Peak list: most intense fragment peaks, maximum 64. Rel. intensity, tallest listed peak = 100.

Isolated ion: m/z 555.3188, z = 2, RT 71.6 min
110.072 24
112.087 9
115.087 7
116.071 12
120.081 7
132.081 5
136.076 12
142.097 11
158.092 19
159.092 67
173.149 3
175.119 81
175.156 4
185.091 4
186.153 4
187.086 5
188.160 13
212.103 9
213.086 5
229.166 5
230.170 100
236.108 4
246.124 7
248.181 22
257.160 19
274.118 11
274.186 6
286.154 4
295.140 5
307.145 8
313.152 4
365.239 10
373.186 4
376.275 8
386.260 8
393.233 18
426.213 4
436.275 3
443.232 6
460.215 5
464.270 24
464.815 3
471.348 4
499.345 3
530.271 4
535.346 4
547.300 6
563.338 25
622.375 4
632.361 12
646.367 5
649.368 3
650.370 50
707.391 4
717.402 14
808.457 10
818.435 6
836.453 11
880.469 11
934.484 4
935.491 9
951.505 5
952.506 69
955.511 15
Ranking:
* (+229.16)-YAVSWVR | high, 99%
Modifications: a TMT 6/10/11-plex tag on the N-terminus; Formula: C50[13C]4H81N12[15N]O12; Share of listed intensity explained: 63%; Bonds covered: 6 of 6; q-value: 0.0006; Peptide ends: one end was not made by the enzyme; Order not shown by the fragments: none
Assignments:
230.170: intact tag
175.119: y1
159.092: W immonium
650.370: b4
563.338: b3
464.270: b2
158.092: y1-NH3
257.160: y2-NH3
393.233: b1
717.402: y6
632.361: b4-H2O
136.076: Y immonium
836.453: b5
274.118: internal-SW
808.457: a5
365.239: a1
112.087: R-NH3 immonium
246.124: internal-SW-CO
547.300: y4
818.435: b5-H2O
274.186: y2
646.367: y5
535.346: a3
622.375: a4
530.271: y4-NH3
373.186: internal-VSW
286.154: internal-WV
436.275: a2

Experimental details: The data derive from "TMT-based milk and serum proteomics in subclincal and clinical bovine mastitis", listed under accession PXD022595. Taxonomy: Bos taurus. Recorded for this sample: material: serum. Enzyme: trypsin. Measured on Q Exactive.